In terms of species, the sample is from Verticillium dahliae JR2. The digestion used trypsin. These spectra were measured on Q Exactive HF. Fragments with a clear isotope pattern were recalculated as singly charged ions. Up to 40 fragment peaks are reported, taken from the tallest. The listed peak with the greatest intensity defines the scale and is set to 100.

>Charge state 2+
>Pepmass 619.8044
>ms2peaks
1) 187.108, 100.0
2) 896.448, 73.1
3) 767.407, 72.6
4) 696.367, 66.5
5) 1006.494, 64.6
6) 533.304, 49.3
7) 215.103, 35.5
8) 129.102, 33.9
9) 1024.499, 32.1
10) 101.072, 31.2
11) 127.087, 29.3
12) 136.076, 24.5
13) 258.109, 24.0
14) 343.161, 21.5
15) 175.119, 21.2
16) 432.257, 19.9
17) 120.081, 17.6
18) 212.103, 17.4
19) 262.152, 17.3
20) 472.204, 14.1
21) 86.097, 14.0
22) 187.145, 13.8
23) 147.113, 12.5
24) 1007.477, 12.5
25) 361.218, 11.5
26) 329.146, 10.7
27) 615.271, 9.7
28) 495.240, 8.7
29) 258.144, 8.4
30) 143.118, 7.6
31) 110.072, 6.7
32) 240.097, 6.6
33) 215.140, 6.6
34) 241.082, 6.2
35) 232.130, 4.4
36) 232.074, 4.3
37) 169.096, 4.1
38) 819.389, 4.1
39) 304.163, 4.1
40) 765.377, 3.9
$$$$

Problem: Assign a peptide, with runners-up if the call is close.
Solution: DVQEAYTAVSR (very strong)

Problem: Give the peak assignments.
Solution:
101.07 → imm Q
136.08 → imm Y
175.12 → y1
187.11 → a2
215.10 → b2
240.10 → internal QE-18
258.11 → internal QE
258.14 → internal AVS
262.15 → y2
329.15 → internal QEA
343.16 → b3
361.22 → y3
432.26 → y4
472.20 → b4
533.30 → y5
696.37 → y6
767.41 → y7
896.45 → y8
1006.49 → y9-18
1007.48 → y9-17
1024.50 → y9

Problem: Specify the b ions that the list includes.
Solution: b2, b3 and b4.

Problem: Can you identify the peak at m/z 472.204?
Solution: The ion at m/z 472.204 is b4, corresponding to the first 4 residues (DVQE), charge 1+.

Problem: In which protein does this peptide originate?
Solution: TATA-binding protein interacting (TIP20) domain-containing protein (VDGE_05065, A0A444RTI5), residues 135 to 145; number of other genes with the same peptide: 1.